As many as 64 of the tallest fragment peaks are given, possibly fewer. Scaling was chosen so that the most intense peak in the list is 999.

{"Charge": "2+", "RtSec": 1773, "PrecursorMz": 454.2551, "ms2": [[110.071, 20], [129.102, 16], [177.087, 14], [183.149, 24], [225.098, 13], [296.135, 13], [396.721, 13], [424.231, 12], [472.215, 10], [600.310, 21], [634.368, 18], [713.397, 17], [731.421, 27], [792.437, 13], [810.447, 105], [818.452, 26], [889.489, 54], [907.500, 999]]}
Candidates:
1. PPLKASHSA, high
Mods: none | Molecular formula: C40H66N12O12 | Mass error: +3.7 ppm | Share of listed intensity explained: 90% | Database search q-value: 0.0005 | From protein: ATP-dependent RNA helicase DHX15 (DHX15, O43143) | Taxon: Homo sapiens | Observed mass: 906.496 Da | Residues whose order the peaks leave open: A5-H7
Explained peaks:
- parent, 907.500
- y8, 810.447
- b7, 731.421
- b8, 818.452
- y6, 600.310
- Imm-H, 110.071
- y7, 713.397
- y2, 177.087
- y8-H2O, 792.437
- y3-H2O, 296.135
- y8-H2O^2, 396.721
- y5, 472.215

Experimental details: Taxonomy: Homo sapiens. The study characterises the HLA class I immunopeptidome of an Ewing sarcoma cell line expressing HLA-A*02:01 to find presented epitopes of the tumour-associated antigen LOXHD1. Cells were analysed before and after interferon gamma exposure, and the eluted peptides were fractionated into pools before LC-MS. Conditions of this sample: run type: fraction series; strain: SK-N-MC expressing HLA-A*02:01; material: cells; health: Ewing sarcoma; treatment: untreated; extract: HLA class I peptides (bb7.2 immunoprecipitation); fraction: 3. These are peptides measured without any protease digest. Mass spectrometer: Orbitrap Fusion.